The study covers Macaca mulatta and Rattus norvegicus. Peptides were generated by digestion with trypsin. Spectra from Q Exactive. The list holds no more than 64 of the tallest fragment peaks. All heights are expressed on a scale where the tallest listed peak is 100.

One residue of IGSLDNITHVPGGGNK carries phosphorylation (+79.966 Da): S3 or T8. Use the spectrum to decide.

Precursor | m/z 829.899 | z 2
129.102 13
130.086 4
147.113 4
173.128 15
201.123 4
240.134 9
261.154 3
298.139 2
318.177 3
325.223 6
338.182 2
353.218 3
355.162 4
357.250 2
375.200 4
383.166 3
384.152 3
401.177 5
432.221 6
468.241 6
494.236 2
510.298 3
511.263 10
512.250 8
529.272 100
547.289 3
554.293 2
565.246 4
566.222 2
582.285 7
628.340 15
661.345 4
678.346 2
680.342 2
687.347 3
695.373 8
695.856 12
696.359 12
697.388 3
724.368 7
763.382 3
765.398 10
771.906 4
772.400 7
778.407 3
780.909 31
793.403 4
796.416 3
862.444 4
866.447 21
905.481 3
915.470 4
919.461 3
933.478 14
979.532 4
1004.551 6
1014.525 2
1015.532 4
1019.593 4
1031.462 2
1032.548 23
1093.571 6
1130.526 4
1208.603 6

With the modification on S3 there is a fit to y9 at 866.447, y11 at 1093.571 and y12 at 1208.603; with it on T8 there is not. The peptide is IGS(ph)LDNITHVPGGGNK; the site is S3.

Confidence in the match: 99%
Matched peaks: [(529.272, "y6"), (780.909, "p-98^2+"), (1032.548, "b10-98"), (866.447, "y9"), (628.340, "y7"), (933.478, "b9-98"), (129.102, "y1-18"), (696.359, "y14-98^2+ isotope"), (695.856, "y14-98^2+"), (765.398, "y8"), (240.134, "b3-98"), (512.250, "y6-17"), (695.373, "b7-98"), (582.285, "b6-98"), (724.368, "y15-98^2+"), (468.241, "b5-98"), (432.221, "y5"), (1208.603, "y12"), (1093.571, "y11"), (130.086, "y1-17"), (147.113, "y1"), (1130.526, "b10"), (979.532, "y10"), (661.345, "y13^2+"), (375.200, "y4"), (261.154, "y2"), (318.177, "y3"), (353.218, "b4-98"), (547.289, "y11^2+"), (796.416, "b8-98"), (383.166, "int(PGGGN)"), (1031.462, "b9"), (338.182, "int(THV)"), (566.222, "b5")]